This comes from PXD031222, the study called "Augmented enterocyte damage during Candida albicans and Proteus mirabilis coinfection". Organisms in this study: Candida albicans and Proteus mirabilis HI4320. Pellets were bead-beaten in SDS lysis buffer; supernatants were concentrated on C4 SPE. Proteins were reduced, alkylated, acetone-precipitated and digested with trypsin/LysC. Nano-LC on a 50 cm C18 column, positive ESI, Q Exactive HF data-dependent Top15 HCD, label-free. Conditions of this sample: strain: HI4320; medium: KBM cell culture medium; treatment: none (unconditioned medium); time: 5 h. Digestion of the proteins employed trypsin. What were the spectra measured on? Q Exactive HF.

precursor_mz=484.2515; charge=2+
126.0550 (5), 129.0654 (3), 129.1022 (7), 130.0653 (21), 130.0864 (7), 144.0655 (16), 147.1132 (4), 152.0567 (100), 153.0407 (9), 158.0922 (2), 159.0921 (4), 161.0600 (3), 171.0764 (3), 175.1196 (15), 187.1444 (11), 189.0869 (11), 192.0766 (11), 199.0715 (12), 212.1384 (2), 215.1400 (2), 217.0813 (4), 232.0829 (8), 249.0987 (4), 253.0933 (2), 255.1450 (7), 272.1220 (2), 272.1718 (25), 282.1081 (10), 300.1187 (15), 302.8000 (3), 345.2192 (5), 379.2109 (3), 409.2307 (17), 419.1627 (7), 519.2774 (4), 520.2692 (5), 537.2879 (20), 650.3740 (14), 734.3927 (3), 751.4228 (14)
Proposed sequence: DTTLQHPR
How sure: very strong
Elemental formula: C40H66N14O14 | Monoisotopic mass: 966.4883 Da | Matched intensity: 41% | From protein: Formate dehydrogenase-O, major subunit (fdoG, B4F0S4) | Order not shown by the fragments: D1-T2
Matched peaks:
158.0922: y1-NH3
175.1196: y1
189.0869: a2
199.0715: b2-H2O
217.0813: b2
255.1450: y2-NH3
272.1718: y2
300.1187: b3-H2O
379.2109: internal LQH
409.2307: y3
519.2774: y4-H2O
520.2692: y4-NH3
537.2879: y4
650.3740: y5
734.3927: y6-NH3
751.4228: y6